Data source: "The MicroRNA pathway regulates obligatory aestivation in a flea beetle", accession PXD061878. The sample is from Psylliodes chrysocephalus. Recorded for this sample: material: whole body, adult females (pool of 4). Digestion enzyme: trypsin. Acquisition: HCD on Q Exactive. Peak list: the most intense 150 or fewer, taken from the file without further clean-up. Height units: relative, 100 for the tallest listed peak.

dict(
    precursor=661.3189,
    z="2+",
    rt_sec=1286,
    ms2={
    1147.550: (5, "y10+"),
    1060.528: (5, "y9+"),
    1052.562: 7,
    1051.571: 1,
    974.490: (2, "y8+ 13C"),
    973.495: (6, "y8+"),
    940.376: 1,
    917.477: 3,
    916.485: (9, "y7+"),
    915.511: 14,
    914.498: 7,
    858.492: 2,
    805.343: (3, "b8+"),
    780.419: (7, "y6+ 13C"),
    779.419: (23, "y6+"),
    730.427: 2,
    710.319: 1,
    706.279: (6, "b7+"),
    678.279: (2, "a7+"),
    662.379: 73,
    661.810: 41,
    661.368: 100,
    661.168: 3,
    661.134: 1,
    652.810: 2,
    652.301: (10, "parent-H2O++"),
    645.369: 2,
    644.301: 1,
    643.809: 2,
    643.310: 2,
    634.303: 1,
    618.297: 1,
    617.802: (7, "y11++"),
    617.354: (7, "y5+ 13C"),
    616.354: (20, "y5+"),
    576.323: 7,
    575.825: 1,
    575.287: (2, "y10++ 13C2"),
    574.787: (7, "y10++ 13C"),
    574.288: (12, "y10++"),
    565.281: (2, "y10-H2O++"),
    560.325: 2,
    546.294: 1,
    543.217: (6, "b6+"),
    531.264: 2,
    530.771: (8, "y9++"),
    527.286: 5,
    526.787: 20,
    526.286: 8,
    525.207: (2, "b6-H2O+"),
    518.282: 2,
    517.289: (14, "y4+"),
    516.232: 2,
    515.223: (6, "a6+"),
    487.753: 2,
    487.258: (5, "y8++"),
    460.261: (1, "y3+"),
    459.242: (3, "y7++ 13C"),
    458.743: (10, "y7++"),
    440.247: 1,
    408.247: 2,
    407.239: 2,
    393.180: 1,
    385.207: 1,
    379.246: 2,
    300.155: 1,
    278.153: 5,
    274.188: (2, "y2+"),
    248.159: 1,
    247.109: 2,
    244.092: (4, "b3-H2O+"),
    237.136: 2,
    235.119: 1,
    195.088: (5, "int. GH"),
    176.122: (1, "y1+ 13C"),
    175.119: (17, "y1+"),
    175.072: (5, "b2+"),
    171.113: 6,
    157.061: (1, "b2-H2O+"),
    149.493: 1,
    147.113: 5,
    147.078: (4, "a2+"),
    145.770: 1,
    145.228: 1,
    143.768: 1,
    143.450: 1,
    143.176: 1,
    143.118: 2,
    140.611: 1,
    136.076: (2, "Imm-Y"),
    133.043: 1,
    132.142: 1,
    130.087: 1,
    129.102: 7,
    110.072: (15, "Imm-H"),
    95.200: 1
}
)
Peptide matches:
1) SSSSGHYVGWVR, probability 0.99
Modified residues: none; Formula: C58H84N18O18; Mass error: +1.6 ppm; Backbone bonds with an ion: 11 of 11; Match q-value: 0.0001; Precursor neutral mass: 1320.623 Da